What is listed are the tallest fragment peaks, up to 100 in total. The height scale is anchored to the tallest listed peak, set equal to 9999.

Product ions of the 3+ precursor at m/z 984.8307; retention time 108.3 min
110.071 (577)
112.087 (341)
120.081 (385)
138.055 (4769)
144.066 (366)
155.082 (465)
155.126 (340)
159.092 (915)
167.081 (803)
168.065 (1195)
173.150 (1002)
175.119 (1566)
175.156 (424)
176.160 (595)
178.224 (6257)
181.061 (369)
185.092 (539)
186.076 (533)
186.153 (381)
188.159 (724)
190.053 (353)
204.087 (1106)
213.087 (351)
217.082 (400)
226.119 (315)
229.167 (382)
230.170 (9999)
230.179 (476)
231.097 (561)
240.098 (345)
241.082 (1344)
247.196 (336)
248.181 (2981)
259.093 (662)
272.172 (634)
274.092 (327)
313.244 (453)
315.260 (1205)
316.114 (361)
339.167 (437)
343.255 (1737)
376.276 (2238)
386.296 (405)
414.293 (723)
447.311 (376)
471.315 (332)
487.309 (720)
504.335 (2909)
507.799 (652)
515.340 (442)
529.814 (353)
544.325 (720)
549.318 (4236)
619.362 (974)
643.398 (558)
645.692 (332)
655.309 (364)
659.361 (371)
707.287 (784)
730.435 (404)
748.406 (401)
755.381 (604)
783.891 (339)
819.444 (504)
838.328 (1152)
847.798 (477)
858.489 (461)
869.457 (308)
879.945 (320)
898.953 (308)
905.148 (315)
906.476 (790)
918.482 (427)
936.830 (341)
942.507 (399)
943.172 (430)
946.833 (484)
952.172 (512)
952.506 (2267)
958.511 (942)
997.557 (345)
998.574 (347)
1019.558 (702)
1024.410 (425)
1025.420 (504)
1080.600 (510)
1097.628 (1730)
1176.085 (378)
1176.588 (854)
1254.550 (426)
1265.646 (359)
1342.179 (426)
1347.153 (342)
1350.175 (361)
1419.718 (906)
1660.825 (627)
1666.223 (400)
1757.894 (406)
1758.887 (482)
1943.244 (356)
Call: [TMT6plex]-IATQSQRT[Phospho]PPGSPSSELSAEDQK[TMT6plex]
P(correct): 0.99
PTMs: a TMT 6/10/11-plex tag on the N-terminus, phosphorylation on T8 and a TMT 6/10/11-plex tag on K23; Elemental formula: C115[13C]8H205N32[15N]2O47P; Theoretical neutral mass: 2951.4643 Da; Precursor error: +2.0 ppm; Share of listed intensity explained: 42%; Bonds covered: 16 of 22; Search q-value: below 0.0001; From protein: Spindle and centriole-associated protein 1 (Spice1, Q8C804); Position in protein: 229-251; Species: Mus musculus; Measured neutral mass: 2951.470 Da
Peak assignments:
imm R-NH3: 112.09
intact tag: 230.17
a1: 315.26
int(AED): 316.11
int(PPGS): 339.17
b1: 343.26
y1: 376.28
a2: 386.30
b2: 414.29
y2-NH3: 487.31
y2: 504.34
b7^2+: 507.80
b3: 515.34
b8-H3PO4^2+: 549.32
y3: 619.36
b4: 643.40
b5: 730.44
y4: 748.41
y5: 819.44
b6: 858.49
y6: 906.48
b16-H3PO4^2+: 918.48
p-H3PO4^3+: 952.17
b7-NH3: 997.56
y7: 1019.56
b8-H3PO4: 1097.63
b21-H3PO4^2+: 1176.09
b21-H3PO4^2+ iso1: 1176.59
y11: 1419.72
y14: 1660.83

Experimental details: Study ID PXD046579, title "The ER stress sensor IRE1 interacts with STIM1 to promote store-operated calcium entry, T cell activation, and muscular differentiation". The analysed material came from Mus musculus. The sample: strain: mouse embryonic fibroblasts; material: cells; medium: 25 mM glucose medium; extract: Fe-NTA phosphopeptide enrichment; mixed genotypes: IRE1 knockout and IRE1 knockout with IRE1-HA re-expression. enzyme=trypsin. Fragmentation was carried out by HCD, with Orbitrap Fusion Lumos as the instrument.